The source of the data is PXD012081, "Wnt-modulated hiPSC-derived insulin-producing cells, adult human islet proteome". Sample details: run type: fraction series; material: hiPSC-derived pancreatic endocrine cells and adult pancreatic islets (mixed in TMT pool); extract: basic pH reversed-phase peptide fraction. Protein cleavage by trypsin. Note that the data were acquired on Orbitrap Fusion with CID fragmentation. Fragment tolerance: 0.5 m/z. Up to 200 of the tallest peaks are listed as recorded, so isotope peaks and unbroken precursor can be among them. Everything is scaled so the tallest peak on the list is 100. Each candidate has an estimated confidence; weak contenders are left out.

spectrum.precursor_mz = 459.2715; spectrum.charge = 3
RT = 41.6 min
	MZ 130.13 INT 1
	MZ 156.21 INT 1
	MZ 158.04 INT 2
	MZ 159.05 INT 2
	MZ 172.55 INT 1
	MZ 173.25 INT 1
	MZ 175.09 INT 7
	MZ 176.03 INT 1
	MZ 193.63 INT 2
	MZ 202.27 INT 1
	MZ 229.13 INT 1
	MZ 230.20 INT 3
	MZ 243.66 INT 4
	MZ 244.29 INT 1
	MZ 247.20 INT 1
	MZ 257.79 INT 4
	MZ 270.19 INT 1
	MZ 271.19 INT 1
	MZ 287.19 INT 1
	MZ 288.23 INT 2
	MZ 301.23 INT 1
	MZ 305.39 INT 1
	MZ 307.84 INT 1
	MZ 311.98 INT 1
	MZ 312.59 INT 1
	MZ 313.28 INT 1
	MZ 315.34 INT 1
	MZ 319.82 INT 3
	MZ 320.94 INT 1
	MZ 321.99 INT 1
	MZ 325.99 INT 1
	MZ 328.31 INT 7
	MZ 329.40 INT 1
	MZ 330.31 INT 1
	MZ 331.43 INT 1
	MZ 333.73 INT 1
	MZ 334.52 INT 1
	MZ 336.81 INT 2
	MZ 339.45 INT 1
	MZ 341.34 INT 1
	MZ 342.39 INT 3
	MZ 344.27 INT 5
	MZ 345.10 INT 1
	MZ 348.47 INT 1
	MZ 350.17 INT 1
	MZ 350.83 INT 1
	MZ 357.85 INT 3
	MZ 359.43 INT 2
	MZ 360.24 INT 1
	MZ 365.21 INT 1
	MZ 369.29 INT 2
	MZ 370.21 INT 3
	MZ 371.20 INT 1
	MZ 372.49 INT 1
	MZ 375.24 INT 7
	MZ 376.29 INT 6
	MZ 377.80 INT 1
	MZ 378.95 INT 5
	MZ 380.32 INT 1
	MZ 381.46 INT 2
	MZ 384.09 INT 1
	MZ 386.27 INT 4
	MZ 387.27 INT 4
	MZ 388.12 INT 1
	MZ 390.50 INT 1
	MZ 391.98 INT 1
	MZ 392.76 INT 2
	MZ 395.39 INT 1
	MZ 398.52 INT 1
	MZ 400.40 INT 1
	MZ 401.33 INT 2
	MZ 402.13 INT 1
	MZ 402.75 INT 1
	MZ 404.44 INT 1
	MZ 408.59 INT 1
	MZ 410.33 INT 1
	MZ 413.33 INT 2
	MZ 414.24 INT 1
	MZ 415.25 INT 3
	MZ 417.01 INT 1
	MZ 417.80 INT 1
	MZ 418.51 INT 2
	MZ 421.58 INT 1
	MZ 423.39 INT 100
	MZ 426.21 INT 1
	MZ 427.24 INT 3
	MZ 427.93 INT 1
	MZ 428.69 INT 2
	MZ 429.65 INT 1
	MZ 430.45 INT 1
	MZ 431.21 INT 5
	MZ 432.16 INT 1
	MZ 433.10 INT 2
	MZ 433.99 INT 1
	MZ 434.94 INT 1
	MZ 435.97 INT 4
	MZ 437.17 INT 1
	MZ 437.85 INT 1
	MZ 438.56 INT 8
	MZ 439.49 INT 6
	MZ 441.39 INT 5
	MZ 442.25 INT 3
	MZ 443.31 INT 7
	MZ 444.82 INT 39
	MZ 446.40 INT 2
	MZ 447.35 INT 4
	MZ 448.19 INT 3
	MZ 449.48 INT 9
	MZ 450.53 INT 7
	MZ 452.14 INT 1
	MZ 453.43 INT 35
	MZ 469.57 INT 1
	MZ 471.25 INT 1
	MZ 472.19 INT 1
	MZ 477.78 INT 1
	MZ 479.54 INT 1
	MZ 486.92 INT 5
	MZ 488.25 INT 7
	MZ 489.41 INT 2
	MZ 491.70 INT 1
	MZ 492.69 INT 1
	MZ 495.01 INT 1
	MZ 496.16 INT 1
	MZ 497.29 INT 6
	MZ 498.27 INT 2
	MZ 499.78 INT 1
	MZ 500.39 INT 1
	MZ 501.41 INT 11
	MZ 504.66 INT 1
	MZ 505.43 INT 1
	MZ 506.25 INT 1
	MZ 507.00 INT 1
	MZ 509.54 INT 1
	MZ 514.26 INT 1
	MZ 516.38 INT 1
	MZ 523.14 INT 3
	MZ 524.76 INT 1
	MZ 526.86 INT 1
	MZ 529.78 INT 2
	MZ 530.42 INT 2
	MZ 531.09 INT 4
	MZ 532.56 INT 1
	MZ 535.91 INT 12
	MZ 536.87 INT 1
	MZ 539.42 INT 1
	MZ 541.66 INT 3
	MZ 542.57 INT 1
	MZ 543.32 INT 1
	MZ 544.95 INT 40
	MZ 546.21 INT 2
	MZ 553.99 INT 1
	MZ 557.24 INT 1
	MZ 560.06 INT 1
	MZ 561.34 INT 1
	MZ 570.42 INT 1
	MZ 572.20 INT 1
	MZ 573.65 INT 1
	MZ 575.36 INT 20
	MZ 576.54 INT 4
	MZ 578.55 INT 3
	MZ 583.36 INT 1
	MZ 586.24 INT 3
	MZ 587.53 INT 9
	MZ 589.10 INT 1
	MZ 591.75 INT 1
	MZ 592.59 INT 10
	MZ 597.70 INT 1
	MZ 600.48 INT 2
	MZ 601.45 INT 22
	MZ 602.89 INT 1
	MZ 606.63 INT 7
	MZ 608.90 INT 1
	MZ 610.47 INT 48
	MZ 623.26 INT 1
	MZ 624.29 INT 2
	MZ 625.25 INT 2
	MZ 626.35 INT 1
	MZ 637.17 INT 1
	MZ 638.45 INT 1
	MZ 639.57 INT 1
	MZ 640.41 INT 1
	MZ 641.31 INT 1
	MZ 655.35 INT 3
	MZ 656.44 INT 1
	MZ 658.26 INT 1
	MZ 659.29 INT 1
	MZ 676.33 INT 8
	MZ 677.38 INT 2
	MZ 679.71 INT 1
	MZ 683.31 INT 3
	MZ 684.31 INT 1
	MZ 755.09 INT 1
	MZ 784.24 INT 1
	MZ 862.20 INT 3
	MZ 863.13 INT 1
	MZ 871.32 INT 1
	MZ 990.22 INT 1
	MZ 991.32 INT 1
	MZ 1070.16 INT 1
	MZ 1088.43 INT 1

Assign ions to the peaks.
175.09 y1
375.24 y3
488.25 y4
575.36 y5
676.33 y6
386.27 b1
193.63 b1^2
401.33 b4^2
444.82 b5^2
501.41 b6^2
544.95 b7^2
601.45 b8^2
158.04 y1-17
497.29 b2-17
535.91 b7-18^2
592.59 b8-18^2
453.43 parent-18^3
159.05 W immonium
489.41 y4 isotope
498.27 b2-17 isotope
576.54 y5 isotope
677.38 y6 isotope

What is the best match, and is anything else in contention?
* (tmt)-RQWTSLSLR - 99%

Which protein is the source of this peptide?
LIM domain and actin-binding protein 1 (LIMA1, Q9UHB6), residues 9 to 17.

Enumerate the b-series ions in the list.
b1, b4, b5, b6, b7 and b8.

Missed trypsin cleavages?
1 left uncut: after R1.

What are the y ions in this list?
y1, y3, y4, y5 and y6.